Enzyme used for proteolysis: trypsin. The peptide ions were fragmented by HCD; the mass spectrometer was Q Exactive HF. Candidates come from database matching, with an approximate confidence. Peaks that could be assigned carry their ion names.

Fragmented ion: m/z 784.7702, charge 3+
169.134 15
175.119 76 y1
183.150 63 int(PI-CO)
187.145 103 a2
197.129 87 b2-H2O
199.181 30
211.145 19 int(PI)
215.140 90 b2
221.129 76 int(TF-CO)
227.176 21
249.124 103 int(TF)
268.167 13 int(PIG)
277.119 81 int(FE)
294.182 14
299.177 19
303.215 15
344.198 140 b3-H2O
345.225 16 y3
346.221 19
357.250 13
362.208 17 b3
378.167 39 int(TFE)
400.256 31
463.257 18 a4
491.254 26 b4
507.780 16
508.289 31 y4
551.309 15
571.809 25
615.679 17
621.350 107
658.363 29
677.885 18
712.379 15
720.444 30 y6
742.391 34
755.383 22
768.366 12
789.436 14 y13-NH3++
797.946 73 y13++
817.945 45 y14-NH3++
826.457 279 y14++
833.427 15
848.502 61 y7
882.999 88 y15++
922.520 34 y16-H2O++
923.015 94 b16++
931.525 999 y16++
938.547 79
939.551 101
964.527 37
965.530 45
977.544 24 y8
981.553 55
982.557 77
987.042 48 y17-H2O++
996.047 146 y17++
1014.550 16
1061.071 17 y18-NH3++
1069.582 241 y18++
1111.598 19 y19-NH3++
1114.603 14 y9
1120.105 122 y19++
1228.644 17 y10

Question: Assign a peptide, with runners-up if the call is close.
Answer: ITFEPIGPIRNHEQVLYGLR, high

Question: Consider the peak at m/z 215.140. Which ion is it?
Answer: The peak at m/z 215.140 belongs to b2, i.e. the first 2 residues (IT), charge 1+.